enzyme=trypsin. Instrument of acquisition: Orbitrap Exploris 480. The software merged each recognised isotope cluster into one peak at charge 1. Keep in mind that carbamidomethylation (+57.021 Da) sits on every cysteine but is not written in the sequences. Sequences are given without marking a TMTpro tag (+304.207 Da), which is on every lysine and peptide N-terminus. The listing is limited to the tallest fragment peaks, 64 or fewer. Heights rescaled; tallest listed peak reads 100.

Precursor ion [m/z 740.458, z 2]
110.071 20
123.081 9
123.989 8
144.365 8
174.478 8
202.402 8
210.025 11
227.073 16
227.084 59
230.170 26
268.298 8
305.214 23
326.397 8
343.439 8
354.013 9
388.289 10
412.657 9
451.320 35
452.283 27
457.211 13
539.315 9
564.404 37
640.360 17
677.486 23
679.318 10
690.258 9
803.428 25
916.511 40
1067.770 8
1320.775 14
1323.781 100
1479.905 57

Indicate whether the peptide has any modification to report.
No modifications to list.

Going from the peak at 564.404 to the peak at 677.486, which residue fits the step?
With a residue mass of 113.084, leucine or isoleucine (L/I) matches the gap of 113.082.

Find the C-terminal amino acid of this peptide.
Lysine (K)

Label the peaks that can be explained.
m/z 1479.905: precursor
m/z 916.511: b5
m/z 564.404: y2
m/z 451.320: y1
m/z 452.283: b1
m/z 803.428: b4
m/z 305.214: cleaved tag
m/z 677.486: y3
m/z 640.360: b3
m/z 539.315: b2

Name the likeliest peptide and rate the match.
#1 FSTYIIK (confidence 0.99)